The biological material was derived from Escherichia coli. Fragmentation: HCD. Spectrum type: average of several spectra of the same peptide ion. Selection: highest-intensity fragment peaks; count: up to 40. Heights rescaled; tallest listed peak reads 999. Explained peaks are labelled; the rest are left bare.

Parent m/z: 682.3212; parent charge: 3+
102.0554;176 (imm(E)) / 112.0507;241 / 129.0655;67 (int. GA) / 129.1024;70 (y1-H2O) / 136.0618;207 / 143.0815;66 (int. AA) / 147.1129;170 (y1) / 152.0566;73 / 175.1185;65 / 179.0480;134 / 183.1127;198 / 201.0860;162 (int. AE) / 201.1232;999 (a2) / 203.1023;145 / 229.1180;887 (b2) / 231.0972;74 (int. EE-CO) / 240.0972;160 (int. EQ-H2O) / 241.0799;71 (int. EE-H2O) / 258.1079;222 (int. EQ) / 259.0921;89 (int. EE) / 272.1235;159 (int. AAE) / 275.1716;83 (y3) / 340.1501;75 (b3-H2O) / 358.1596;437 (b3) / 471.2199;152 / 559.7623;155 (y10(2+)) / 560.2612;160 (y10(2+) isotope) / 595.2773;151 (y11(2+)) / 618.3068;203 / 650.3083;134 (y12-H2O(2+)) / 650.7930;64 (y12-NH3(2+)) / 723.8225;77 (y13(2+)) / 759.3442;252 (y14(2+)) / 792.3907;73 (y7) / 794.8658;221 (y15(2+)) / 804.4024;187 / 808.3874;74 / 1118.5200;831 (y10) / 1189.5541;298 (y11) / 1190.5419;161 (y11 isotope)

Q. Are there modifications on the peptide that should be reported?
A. No.

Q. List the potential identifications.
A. VEEVAAEQAPNDEKEMGAK
Confidence in the match: very strong

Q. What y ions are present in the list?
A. y1, y3, y7, y10, y11, y13, y14 and y15.

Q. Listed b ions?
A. b2 and b3.

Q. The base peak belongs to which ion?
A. The peak at m/z 201.1232 belongs to a2, i.e. the first 2 residues (VE), charge 1+, minus CO.